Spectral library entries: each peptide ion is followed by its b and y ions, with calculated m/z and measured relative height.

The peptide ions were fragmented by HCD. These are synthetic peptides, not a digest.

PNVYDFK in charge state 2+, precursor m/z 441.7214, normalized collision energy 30
BEGIN PEAKS
147.113 (rel. int. 45) [y1]
212.103 (rel. int. 68) [b2]
294.181 (rel. int. 100) [y2]
311.171 (rel. int. 25) [b3]
409.208 (rel. int. 20) [y3]
474.235 (rel. int. 4) [b4]
572.271 (rel. int. 32) [y4]
589.262 (rel. int. 19) [b5]
671.340 (rel. int. 28) [y5]
785.383 (rel. int. 50) [y6]
END PEAKS

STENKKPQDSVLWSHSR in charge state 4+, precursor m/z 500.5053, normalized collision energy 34
BEGIN PEAKS
175.119 (rel. int. 14) [y1]
189.087 (rel. int. 21) [b2]
200.109 (rel. int. 16) [y3 2+]
243.625 (rel. int. 13) [y4 2+]
262.151 (rel. int. 22) [y2]
318.130 (rel. int. 1) [b3]
336.664 (rel. int. 11) [y5 2+]
393.211 (rel. int. 8) [b7 2+]
399.210 (rel. int. 39) [y3]
437.886 (rel. int. 5) [y11 3+]
442.741 (rel. int. 2) [y7 2+]
443.233 (rel. int. 1) [b12 3+]
480.585 (rel. int. 2) [y12 3+]
486.242 (rel. int. 100) [y4]
505.260 (rel. int. 3) [b13 3+]
514.754 (rel. int. 4) [b9 2+]
523.283 (rel. int. 2) [y13 3+]
543.770 (rel. int. 5) [y9 2+]
558.270 (rel. int. 4) [b10 2+]
560.267 (rel. int. 2) [b5]
561.297 (rel. int. 7) [y14 3+]
604.311 (rel. int. 4) [y15 3+]
607.804 (rel. int. 11) [b11 2+]
656.326 (rel. int. 19) [y11 2+]
664.346 (rel. int. 5) [b12 2+]
672.321 (rel. int. 74) [y5]
688.362 (rel. int. 3) [b6]
720.373 (rel. int. 7) [y12 2+]
757.386 (rel. int. 1) [b13 2+]
784.421 (rel. int. 4) [y13 2+]
785.415 (rel. int. 32) [b7]
884.474 (rel. int. 4) [y7]
971.506 (rel. int. 4) [y8]
1086.533 (rel. int. 6) [y9]
1115.533 (rel. int. 1) [b10]
1214.601 (rel. int. 2) [b11]
1311.644 (rel. int. 2) [y11]
END PEAKS

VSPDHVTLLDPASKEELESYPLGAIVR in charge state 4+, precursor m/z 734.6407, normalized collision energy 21
BEGIN PEAKS
187.108 (rel. int. 4) [b2]
363.237 (rel. int. 100) [y7 2+]
387.271 (rel. int. 3) [y3]
444.769 (rel. int. 10) [y8 2+]
458.309 (rel. int. 4) [y4]
481.769 (rel. int. 4) [b9 2+]
515.330 (rel. int. 26) [y5]
539.282 (rel. int. 15) [b10 2+]
611.319 (rel. int. 1) [b17 3+]
620.335 (rel. int. 9) [y17 3+]
623.327 (rel. int. 3) [b12 2+]
628.414 (rel. int. 12) [y6]
654.334 (rel. int. 6) [b18 3+]
683.344 (rel. int. 8) [b19 3+]
725.467 (rel. int. 100) [y7]
730.891 (rel. int. 4) [b14 2+]
736.362 (rel. int. 1) [b7]
737.699 (rel. int. 3) [b20 3+]
770.050 (rel. int. 4) [b21 3+]
846.458 (rel. int. 1) [y23 3+]
849.446 (rel. int. 5) [b8]
850.430 (rel. int. 3) [b24 3+]
859.933 (rel. int. 5) [b16 2+]
881.473 (rel. int. 1) [y16 2+]
888.530 (rel. int. 3) [y8]
916.475 (rel. int. 8) [b17 2+]
917.152 (rel. int. 3) [y25 3+]
929.999 (rel. int. 13) [y17 2+]
962.531 (rel. int. 5) [b9]
975.562 (rel. int. 6) [y9]
980.997 (rel. int. 14) [b18 2+]
987.513 (rel. int. 5) [y18 2+]
1024.513 (rel. int. 32) [b19 2+]
1077.557 (rel. int. 14) [b10]
1106.044 (rel. int. 28) [b20 2+]
END PEAKS

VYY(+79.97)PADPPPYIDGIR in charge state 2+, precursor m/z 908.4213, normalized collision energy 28
BEGIN PEAKS
263.139 (rel. int. 12) [b2]
345.224 (rel. int. 6) [y3]
460.251 (rel. int. 2) [y4]
465.756 (rel. int. 2) [y8 2+]
506.169 (rel. int. 45) [b3]
514.282 (rel. int. 11) [y9 2+]
571.796 (rel. int. 2) [y10 2+]
655.841 (rel. int. 6) [y12 2+]
674.259 (rel. int. 3) [b5]
777.355 (rel. int. 2) [y13 2+]
789.286 (rel. int. 13) [b6]
833.452 (rel. int. 3) [y7]
930.504 (rel. int. 7) [y8]
1027.557 (rel. int. 100) [y9]
1142.584 (rel. int. 4) [y10]
1310.674 (rel. int. 16) [y12]
END PEAKS

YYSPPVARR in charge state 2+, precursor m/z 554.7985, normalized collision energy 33
BEGIN PEAKS
175.119 (rel. int. 87) [y1]
299.693 (rel. int. 9) [y5 2+]
327.134 (rel. int. 36) [b2]
348.219 (rel. int. 100) [y6 2+]
391.735 (rel. int. 75) [y7 2+]
414.166 (rel. int. 10) [b3]
473.267 (rel. int. 36) [y8 2+]
598.378 (rel. int. 25) [y5]
695.431 (rel. int. 36) [y6]
782.463 (rel. int. 33) [y7]
945.526 (rel. int. 8) [y8]
END PEAKS

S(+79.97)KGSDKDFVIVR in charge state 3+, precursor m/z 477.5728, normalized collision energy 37
BEGIN PEAKS
175.119 (rel. int. 38) [y1]
274.187 (rel. int. 26) [y2]
387.271 (rel. int. 100) [y3]
438.769 (rel. int. 6) [y7 2+]
486.340 (rel. int. 70) [y4]
496.282 (rel. int. 2) [y8 2+]
539.798 (rel. int. 3) [y9 2+]
568.309 (rel. int. 15) [y10 2+]
633.408 (rel. int. 56) [y5]
748.435 (rel. int. 44) [y6]
876.530 (rel. int. 5) [y7]
991.557 (rel. int. 3) [y8]
END PEAKS

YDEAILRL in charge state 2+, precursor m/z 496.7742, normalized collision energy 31
BEGIN PEAKS
132.102 (rel. int. 4) [y1]
279.098 (rel. int. 45) [b2]
288.203 (rel. int. 15) [y2]
401.287 (rel. int. 36) [y3]
408.140 (rel. int. 12) [b3]
479.177 (rel. int. 4) [b4]
514.371 (rel. int. 41) [y4]
585.408 (rel. int. 54) [y5]
714.451 (rel. int. 100) [y6]
829.478 (rel. int. 84) [y7]
END PEAKS

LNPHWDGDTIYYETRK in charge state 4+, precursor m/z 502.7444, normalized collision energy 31
BEGIN PEAKS
147.113 (rel. int. 7) [y1]
202.634 (rel. int. 2) [y3 2+]
228.134 (rel. int. 31) [b2]
348.687 (rel. int. 16) [y5 2+]
404.262 (rel. int. 24) [y3]
430.219 (rel. int. 50) [y6 2+]
486.761 (rel. int. 10) [y7 2+]
518.728 (rel. int. 1) [b9 2+]
533.304 (rel. int. 56) [y4]
537.285 (rel. int. 7) [y8 2+]
561.930 (rel. int. 34) [y13 3+]
594.281 (rel. int. 23) [y14 3+]
594.798 (rel. int. 2) [y9 2+]
623.309 (rel. int. 9) [y10 2+]
632.295 (rel. int. 4) [y15 3+]
680.823 (rel. int. 8) [y11 2+]
696.367 (rel. int. 100) [y5]
773.862 (rel. int. 27) [y12 2+]
842.392 (rel. int. 9) [y13 2+]
859.431 (rel. int. 98) [y6]
935.401 (rel. int. 2) [b8]
972.515 (rel. int. 6) [y7]
1036.448 (rel. int. 10) [b9]
END PEAKS